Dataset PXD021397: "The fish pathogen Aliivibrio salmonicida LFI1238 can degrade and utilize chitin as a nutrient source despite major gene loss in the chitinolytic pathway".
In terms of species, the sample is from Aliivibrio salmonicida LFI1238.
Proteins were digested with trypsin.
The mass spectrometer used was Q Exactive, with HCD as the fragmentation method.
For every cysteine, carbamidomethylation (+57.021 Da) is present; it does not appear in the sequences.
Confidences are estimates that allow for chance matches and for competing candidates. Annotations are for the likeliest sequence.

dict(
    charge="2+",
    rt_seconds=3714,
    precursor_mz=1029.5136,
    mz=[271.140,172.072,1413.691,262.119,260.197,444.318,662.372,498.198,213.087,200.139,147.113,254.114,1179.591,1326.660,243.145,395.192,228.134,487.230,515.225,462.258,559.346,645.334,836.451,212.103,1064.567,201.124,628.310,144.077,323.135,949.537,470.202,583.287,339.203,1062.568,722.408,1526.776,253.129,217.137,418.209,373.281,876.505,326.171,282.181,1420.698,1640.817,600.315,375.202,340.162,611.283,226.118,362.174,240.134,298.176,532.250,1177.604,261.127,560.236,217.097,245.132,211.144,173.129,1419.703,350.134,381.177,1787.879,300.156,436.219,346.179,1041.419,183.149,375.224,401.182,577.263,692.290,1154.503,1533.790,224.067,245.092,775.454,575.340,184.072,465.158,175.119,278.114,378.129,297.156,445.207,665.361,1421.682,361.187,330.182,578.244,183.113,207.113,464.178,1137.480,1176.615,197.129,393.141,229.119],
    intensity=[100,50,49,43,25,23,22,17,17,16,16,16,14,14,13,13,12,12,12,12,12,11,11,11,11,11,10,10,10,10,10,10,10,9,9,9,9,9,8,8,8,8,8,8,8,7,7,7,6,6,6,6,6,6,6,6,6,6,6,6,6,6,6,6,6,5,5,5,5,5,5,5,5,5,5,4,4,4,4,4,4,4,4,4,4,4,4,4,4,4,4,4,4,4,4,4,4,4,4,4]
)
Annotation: 147.113: y1+ +K, 260.197: y2+ +I, 373.281: y3+ +L, 444.318: y4+ +A, 559.346: y5+ +D, 722.408: y6+ +Y, 836.451: y7+ +N, 949.537: y8+ +L, 1064.567: y9+ +D, 1179.591: y10+ +D, 1326.660: y11+ +F, 1413.691: y12+ +S, 1526.776: y13+ +I, 1640.817: y14+ +N, 1787.879: y15+ +F, 172.072: b2+ +NG, 271.140: b3+ +V, 418.209: b4+ +F, 532.250: b5+ +N, 645.334: b6+ +I, 253.129: b3-H2O+, 254.114: b3-NH3+, 401.182: b4-NH3+, 515.225: b5-NH3+, 628.310: b6-NH3+, 144.077: a2+, 243.145: a3+, 173.129: internal IS-CO, 183.113: internal IS-H2O, 200.139: internal NI-CO, 201.124: internal IS, 228.134: internal NI, 229.119: internal DL, 262.119: internal FN, 278.114: internal NY, 300.156: internal DAL, 350.134: internal SFD, 361.187: internal VFN, 375.202: internal FNI, 378.129: internal FDD, 393.141: internal NYD, 464.178: internal NYDA
Possible sequences:
* NGVFNISFDDLNYDALIK (99%)
Formula: C94H140N22O30; Calculated mass: 2057.0106 Da; Share of listed intensity explained: 60%; Source protein: Lipoprotein (VSAL_I2040, B6EHR3); Location: 273-290; Protein's organism: Aliivibrio salmonicida; Observed mass: 2057.013 Da; Stretches of unproven order: N1-G2